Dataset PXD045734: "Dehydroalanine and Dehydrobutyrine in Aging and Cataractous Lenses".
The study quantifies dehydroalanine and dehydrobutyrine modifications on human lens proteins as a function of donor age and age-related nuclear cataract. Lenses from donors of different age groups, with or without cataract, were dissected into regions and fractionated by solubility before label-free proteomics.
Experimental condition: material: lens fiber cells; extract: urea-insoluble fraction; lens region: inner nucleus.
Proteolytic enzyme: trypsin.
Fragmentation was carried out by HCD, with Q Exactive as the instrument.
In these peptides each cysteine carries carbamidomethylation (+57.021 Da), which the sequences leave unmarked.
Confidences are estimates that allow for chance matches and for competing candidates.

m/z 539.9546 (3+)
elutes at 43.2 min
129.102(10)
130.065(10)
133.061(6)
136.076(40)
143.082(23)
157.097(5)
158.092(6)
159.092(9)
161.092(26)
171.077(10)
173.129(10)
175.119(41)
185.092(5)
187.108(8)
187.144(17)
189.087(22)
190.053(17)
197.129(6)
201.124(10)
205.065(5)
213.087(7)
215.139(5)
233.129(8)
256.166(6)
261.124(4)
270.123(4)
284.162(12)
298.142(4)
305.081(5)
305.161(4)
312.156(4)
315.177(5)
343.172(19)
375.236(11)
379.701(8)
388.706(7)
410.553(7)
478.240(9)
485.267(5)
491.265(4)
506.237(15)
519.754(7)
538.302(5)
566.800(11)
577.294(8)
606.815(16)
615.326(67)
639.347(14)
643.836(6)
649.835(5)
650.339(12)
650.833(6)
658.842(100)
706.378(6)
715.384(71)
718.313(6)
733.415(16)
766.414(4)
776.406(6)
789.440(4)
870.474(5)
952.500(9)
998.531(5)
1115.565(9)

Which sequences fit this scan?
STISPYYRQSLFR
Estimated probability: 0.99

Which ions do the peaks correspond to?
{"136.08": "Imm-Y", "157.10": "SP-CO internal", "158.09": "y1-NH3", "161.09": "a2", "171.08": "b2-H2O", "173.13": "IS-CO internal", "175.12": "y1", "185.09": "SP internal", "187.14": "TI-CO internal", "189.09": "b2", "197.13": "TI-H2O internal", "201.12": "IS internal", "215.14": "TI internal", "233.13": "PY-CO internal", "261.12": "PY internal", "284.16": "b3-H2O", "305.16": "y2-NH3", "485.27": "y7++", "566.80": "y8++", "606.82": "y9-NH3++", "615.33": "y9++", "649.84": "y10-H2O++", "658.84": "y10++", "706.38": "y11-H2O++", "715.38": "y11++", "789.44": "y6-NH3", "952.50": "y7-NH3", "1115.57": "y8-NH3"}

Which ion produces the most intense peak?
mz=658.842; ion=y10++; description=the last 10 residues (SPYYRQSLFR), charge 2+

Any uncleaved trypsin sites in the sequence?
1: after R8.